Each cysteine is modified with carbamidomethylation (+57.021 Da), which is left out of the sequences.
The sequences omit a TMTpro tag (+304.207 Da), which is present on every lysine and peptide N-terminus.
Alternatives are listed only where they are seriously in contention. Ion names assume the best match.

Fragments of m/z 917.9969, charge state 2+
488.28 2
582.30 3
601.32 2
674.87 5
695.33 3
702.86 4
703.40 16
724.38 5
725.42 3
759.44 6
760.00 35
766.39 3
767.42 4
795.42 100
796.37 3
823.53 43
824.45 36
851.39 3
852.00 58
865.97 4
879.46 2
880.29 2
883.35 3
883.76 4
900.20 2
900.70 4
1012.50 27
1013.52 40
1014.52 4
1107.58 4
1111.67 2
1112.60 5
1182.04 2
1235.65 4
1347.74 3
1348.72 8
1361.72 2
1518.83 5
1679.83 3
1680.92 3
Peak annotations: 488.28 -> y5; 601.32 -> y6; 724.38 -> b4; 725.42 -> b4 isotope; 795.42 -> a5; 823.53 -> b5; 1012.50 -> y10; 1111.67 -> y11; 1347.74 -> b10
Proposed sequence: QAGYVPGEQIGLALD
Chance of being right: 0.90
PTMs: only the fixed ones
Chemical formula: C76[13C]7H132N18[15N]2O26
Monoisotopic mass: 1833.9797 Da
Error: -0.3 ppm
Intensity explained: 40%
Bonds covered: 4 of 14
Organism: Streptomyces formicae
Neutral mass: 1833.979 Da

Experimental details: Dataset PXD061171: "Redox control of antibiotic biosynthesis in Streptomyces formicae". organism=Streptomyces formicae. Experimental condition: material: whole-cell biomass; medium: SFM agar; time: 5 days growth. The peptides come from proteins digested with trypsin. Spectra were recorded on Orbitrap Eclipse using CID fragmentation. MS2 resolution: low (0.5 m/z tolerance).